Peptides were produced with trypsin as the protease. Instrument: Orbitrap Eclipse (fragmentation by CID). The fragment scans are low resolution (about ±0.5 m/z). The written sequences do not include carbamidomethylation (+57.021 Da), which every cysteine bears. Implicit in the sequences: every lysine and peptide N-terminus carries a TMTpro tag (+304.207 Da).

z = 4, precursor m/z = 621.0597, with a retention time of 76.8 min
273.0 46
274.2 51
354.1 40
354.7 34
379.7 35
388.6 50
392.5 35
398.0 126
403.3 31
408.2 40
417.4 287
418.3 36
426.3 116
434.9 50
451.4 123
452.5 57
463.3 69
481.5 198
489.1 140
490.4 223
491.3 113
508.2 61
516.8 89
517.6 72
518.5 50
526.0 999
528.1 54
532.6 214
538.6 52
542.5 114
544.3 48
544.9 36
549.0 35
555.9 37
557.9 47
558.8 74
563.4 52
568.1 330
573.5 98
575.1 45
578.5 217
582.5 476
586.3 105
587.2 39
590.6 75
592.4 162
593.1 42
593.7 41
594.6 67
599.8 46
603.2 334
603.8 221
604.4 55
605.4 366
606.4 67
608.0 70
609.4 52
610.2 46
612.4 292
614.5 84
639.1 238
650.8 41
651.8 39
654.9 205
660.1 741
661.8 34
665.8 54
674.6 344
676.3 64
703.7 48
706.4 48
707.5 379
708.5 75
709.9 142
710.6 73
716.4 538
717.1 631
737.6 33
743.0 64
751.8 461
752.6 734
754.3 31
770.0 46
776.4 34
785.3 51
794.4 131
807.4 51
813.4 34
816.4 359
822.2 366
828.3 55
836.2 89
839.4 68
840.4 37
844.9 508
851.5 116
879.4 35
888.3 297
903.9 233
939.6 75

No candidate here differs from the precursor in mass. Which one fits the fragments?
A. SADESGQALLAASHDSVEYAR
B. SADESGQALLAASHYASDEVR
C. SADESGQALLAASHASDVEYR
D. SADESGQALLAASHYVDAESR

Candidate B: SADESGQALLAASHYASDEVR. b and y ions matched to peaks: 24 for A, 28 for B, 22 for C and 24 for D.

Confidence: almost certain
Labelled peaks: 274.2 y2, 392.5 b1, 398.0 b5++, 403.3 y3, 463.3 b2, 489.1 y8++, 532.6 y9++, 568.1 y10++, 578.5 b3, 603.2 y11++, 605.4 y5, 606.4 y5 M+1, 639.1 b10++, 660.1 y12++, 674.6 b11++, 707.5 b4, 708.5 b4 M+1, 709.9 b12++, 716.4 y13++, 751.8 y14++, 794.4 b5, 816.4 y15++, 822.2 b14++, 839.4 y7, 840.4 y7 M+1, 844.9 y16++, 851.5 b6, 888.3 y17++, 903.9 b15++